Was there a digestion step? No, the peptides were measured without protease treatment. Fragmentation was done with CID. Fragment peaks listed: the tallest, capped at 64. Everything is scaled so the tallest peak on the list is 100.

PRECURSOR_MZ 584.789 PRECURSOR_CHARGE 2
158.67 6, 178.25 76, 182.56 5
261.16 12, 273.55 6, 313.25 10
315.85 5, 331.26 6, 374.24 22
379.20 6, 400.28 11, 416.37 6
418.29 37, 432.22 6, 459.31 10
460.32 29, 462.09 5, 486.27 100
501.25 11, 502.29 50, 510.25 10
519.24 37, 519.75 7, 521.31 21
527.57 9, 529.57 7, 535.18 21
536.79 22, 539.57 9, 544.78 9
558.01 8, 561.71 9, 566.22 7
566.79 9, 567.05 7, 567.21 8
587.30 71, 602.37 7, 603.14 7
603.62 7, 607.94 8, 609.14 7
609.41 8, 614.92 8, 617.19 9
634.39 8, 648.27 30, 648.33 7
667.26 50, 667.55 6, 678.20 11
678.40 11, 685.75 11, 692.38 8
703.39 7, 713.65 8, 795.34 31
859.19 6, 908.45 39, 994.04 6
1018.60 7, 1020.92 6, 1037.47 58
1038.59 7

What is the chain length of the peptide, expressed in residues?
It has 9 residues.

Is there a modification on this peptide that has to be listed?
Yes, this peptide carries cyclisation to pyroglutamate on the N-terminus.

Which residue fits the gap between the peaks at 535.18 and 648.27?
Gap 113.09: leucine or isoleucine (L/I), residue mass 113.08.

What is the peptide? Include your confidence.
[-17.0265]-QYMELFNKI (95%)

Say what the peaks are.
261.16 y4^2
374.24 y3
519.24 b8^2
521.31 y4
535.18 b4
634.39 y5
648.27 b5
795.34 b6
1037.47 b8

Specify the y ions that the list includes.
y3, y4 and y5.